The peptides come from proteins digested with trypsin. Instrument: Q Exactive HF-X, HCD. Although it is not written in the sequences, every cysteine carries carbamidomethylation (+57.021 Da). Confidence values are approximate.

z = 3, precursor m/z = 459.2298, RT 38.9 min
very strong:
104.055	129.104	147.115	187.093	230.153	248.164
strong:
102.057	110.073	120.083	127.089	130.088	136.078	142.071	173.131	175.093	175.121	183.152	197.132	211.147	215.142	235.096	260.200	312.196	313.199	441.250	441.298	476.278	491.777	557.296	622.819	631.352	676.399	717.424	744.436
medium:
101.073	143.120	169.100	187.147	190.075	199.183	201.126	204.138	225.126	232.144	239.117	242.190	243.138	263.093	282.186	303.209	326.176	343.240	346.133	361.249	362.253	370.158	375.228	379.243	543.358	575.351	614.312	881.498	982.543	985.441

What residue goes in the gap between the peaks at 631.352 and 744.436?
Gap of 113.084 observed, consistent with residue mass 113.084 for leucine or isoleucine (L/I).

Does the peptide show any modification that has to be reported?
No modification to report.

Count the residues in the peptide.
11 residues long.

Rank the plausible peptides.
  MMMTHLNQELK (prob. 99%)

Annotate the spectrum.
y1 147.115, y2 260.200, y5 631.352, y6 744.436, y7 881.498, y7^2 441.250, y8 982.543, y8^2 491.777, y9^2 557.296, y10^2 622.819, b2 263.093, y1-18 129.104, y1-17 130.088, y2-18 242.190, a2 235.096, int MTH 370.158, Q immonium 101.073, E immonium 102.057, M immonium 104.055, H immonium 110.073

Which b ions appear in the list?
b2.

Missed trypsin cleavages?
No missed sites.

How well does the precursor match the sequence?
The m/z calculates to 459.2225, so the error is +15.8 ppm.